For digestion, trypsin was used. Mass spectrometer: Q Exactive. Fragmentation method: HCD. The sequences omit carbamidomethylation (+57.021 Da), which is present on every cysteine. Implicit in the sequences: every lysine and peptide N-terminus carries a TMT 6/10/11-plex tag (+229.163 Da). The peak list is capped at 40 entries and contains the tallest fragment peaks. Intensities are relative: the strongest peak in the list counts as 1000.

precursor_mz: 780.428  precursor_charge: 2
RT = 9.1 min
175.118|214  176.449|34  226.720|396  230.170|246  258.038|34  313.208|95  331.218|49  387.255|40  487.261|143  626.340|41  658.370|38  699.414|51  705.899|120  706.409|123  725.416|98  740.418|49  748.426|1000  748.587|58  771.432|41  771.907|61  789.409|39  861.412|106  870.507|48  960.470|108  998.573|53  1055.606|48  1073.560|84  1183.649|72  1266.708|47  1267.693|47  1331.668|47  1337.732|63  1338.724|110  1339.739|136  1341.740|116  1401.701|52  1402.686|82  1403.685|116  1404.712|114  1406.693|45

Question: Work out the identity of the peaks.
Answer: y1 +R at 175.118; y6 at 658.370; y7 +I at 771.432; y8 +V at 870.507; y9 +Q at 998.573; y10 +G at 1055.606; y11 +Q at 1183.649; b5 at 789.409; b2-H2O at 487.261; b4-CH4SO at 626.340; b5-CH4SO at 725.416; prec-CH4SO++ at 748.426; prec-NH3++ at 771.907; intact tag at 230.170

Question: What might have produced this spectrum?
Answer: M[Oxidation]QGQVIGQQAVR - 0.99
Apparently also in the isolation window: TQCQNVLPSQR, charge 2, m/z 780.41; its peaks: y6 at 699.414; b5 at 861.412; b6 at 960.470; b7 at 1073.560